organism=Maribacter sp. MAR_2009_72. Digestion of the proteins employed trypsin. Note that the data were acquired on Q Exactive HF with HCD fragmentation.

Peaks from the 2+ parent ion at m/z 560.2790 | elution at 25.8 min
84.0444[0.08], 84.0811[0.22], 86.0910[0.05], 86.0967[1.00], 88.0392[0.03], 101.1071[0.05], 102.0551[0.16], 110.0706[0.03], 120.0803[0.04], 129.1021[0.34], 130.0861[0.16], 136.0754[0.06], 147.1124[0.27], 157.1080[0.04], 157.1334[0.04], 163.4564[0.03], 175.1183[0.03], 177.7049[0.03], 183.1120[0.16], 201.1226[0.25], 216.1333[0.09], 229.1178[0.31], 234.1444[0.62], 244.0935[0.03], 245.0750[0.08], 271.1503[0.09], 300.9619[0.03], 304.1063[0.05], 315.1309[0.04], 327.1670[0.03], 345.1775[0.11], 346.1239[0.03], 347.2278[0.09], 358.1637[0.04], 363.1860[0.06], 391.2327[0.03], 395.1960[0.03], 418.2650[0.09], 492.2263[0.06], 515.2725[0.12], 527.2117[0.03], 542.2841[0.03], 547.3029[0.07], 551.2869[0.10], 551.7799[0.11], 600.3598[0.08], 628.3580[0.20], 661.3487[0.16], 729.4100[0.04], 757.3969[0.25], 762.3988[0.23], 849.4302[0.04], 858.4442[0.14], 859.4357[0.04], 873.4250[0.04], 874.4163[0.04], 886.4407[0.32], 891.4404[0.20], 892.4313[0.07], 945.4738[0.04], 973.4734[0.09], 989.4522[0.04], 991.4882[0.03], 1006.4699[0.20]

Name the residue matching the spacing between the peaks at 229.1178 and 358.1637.
Observed 129.0459, residue mass 129.0426, matched to glutamate (E).

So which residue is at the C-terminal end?
K, lysine.

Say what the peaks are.
147.1124 y1 | 234.1444 y2 | 347.2278 y3 | 418.2650 y4 | 547.3029 y5 | 661.3487 y6 | 762.3988 y7 | 891.4404 y8 | 1006.4699 y9 | 229.1178 b2 | 358.1637 b3 | 129.1021 y1-H2O | 130.0861 y1-NH3 | 216.1333 y2-H2O | 873.4250 y8-H2O | 874.4163 y8-NH3 | 201.1226 a2 | 244.0935 internal-NE | 245.0750 internal-DE | 315.1309 internal-NEA | 346.1239 internal-DET | 84.0444 imm. E-H2O | 84.0811 imm. K-NH3 | 86.0967 imm. L/I | 88.0392 imm. D | 101.1071 imm. K | 102.0551 imm. E

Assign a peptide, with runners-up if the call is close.
1) LDETNEALSK | 0.99
Probably mixed in: RNPFIEESK, charge 2, m/z 560.29; its peaks: 271.1503 b2 | 363.1860 y3 | 492.2263 y4 | 515.2725 b4 | 628.3580 b5 | 757.3969 b6 | 849.4302 y7 | 886.4407 b7 | 973.4734 b8